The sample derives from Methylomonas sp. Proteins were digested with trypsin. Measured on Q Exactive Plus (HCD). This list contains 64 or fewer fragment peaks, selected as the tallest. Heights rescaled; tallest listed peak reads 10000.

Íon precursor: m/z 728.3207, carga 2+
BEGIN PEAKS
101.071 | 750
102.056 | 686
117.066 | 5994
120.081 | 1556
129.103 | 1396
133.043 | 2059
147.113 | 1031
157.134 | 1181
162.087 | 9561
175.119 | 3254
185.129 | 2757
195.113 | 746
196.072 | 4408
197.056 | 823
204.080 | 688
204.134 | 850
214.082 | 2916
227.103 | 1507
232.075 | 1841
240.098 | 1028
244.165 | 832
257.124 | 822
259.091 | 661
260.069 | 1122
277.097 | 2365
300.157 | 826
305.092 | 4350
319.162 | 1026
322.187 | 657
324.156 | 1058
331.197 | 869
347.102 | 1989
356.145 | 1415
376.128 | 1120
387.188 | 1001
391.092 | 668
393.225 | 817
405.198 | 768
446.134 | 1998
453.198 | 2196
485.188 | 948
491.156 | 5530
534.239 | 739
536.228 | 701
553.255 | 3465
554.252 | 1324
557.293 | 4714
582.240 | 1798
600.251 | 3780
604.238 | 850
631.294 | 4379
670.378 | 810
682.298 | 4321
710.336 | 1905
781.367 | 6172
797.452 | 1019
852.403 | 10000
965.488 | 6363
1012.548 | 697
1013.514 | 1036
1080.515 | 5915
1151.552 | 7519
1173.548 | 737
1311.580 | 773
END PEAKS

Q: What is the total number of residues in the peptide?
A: Number of residues: 12.

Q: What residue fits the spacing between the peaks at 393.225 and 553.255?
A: The residue mass of cysteine (C) with carbamidomethylation is 160.031, which matches the gap of 160.030.

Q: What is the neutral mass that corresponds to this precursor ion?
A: Using (m/z − 1.00728) × 2, the mass is 1454.627 Da.

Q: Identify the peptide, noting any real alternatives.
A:
- (+57.02)-SC(+57.02)ADLAVEC(+57.02)AFR, probable

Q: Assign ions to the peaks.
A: 852.403: y7; 1151.552: y10; 965.488: y8; 781.367: y6; 117.066: a1; 1080.515: y9; 491.156: b4; 305.092: b2; 682.298: y5; 553.255: y4; 175.119: y1; 185.129: internal-LA; 277.097: a2; 133.043: immonium C(cam); 347.102: internal-C(+57.02)AD; 232.075: internal-C(+57.02)A; 120.081: immonium F; 157.134: internal-LA-CO; 376.128: b3; 604.238: b5; 300.157: internal-ADL; 393.225: y3; 1311.580: y11; 536.228: y4-NH3; 204.080: internal-C(+57.02)A-CO; 102.056: immonium E; 322.187: y2

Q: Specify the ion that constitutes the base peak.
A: Identity of m/z 852.403: y7 - the last 7 residues (AVECAFR), charge 1+.

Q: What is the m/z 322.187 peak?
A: m/z 322.187 is y2: the last 2 residues (FR), charge 1+.

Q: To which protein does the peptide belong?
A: Pyrophosphate--fructose 6-phosphate 1-phosphotransferase (pfp, Q3KSV5, Methylomonas methanica), residues 342 to 353; number of other genes with the same peptide: 1.

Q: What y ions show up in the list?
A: y1, y2, y3, y4, y5, y6, y7, y8, y9, y10 and y11.